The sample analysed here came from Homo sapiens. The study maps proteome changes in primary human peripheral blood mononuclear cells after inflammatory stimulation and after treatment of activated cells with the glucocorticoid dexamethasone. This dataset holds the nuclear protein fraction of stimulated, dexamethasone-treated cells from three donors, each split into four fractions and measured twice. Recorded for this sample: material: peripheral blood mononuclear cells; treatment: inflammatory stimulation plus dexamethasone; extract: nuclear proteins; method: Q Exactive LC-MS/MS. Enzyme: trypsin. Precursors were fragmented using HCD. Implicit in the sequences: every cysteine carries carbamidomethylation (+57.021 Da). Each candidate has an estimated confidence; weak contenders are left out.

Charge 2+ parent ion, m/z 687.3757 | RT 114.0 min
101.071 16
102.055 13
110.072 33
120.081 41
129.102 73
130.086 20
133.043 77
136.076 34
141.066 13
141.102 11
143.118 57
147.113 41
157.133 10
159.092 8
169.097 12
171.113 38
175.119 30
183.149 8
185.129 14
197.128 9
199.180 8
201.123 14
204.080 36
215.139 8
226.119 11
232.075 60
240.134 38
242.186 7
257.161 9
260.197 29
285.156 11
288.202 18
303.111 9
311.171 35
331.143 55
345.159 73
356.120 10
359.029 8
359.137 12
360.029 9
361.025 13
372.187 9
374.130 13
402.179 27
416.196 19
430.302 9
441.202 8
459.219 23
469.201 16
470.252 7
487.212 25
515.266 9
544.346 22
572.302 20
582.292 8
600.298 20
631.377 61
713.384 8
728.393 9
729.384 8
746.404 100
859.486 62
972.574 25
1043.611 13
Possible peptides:
1. AVCALLN[Deamidated]SGGGIIK, probability 99%
Calculated monoisotopic mass: 1372.7384 Da
Precursor error: -1.2 ppm
Share of listed intensity explained: 53%
Protein: Schlafen family member 5 (SLFN5, Q08AF3)
Position in protein: 46-59
Taxon: Homo sapiens
Peak labels: 129.102 -> y1-H2O | 130.086 -> y1-NH3 | 133.043 -> C(cam) immonium | 143.118 -> a2 | 147.113 -> y1 | 171.113 -> b2 | 242.186 -> y2-H2O | 260.197 -> y2 | 285.156 -> int(GGGI) | 331.143 -> b3 | 345.159 -> int(CAL) | 402.179 -> b4 | 430.302 -> y4 | 515.266 -> b5 | 544.346 -> y6 | 631.377 -> y7 | 728.393 -> y8-H2O | 729.384 -> y8-NH3 | 746.404 -> y8 | 859.486 -> y9 | 972.574 -> y10 | 1043.611 -> y11